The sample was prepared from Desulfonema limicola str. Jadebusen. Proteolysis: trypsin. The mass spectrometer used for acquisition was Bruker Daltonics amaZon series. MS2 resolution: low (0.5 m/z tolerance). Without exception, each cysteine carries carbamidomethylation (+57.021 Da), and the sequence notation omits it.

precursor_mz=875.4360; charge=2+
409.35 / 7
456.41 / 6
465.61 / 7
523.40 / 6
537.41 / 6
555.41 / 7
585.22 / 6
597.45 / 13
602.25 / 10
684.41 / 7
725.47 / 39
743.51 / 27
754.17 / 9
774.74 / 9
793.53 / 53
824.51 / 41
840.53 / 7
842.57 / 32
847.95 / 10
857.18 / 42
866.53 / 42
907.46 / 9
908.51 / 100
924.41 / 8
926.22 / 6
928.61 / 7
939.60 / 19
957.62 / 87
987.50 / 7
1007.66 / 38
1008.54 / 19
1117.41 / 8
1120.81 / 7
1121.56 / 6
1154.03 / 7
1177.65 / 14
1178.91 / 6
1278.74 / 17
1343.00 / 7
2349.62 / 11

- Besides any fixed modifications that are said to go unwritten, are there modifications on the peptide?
  No, none.

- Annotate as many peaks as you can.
  y(3) +FSR = 409.35; y(5) +ST = 597.45; y(7) +PV = 793.53; y(8) +D = 908.51; y(9) +V = 1007.66; y(10) +I = 1120.81; y(11) +G = 1177.65; y(12) +T = 1278.74; b(8) = 743.51; b(9) +V = 842.57; b(10) +D = 957.62; y(15)-H2O(2+) = 774.74; b(6)-H2O = 555.41; b(8)-H2O = 725.47; b(9)-H2O = 824.51; b(10)-H2O = 939.60; parent-H2O(2+) = 866.53; y(9) M+1 = 1008.54

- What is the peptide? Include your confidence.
  LAGTETGIVDPVSTFSR (99%)

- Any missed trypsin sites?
  The peptide contains none.

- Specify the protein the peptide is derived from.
  Phosphoenolpyruvate carboxykinase (ATP) (pckA, A0A975GEF4), residues 393 to 409.

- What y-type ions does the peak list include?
  y3, y5, y7, y8, y9, y10, y11 and y12.

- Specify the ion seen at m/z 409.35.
  The signal at m/z 409.35 is annotated y(3): the last 3 residues (FSR), charge 1+.